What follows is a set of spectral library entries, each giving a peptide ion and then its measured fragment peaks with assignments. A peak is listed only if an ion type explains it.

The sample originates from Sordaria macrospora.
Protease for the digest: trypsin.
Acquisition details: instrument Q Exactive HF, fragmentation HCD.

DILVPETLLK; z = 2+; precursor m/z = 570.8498
84.08 2 imm K-NH3
86.10 34 imm L/I
88.04 2 a1
129.10 4 y1-H2O
130.09 4 y1-NH3
147.11 4 y1
185.17 11 internal-LV-CO
187.14 1 internal-TL-CO
199.11 1 internal-PE-CO
199.18 1 internal-IL-CO
201.12 100 a2
213.16 2 internal-LV
215.14 2 internal-TL
227.10 7 internal-PE
227.18 1 internal-IL
229.12 70 b2
260.20 5 y2
310.14 8 internal-PET-H2O
326.17 2 internal-VPE
328.15 17 internal-PET
342.20 31 b3
350.71 1 y6(2+)
373.28 5 y3
441.23 14 internal-PETL
474.33 8 y4
554.32 7 internal-PETLL
603.37 2 y5
700.43 56 y6
799.49 9 y7
912.57 8 y8
Estimated confidence: very high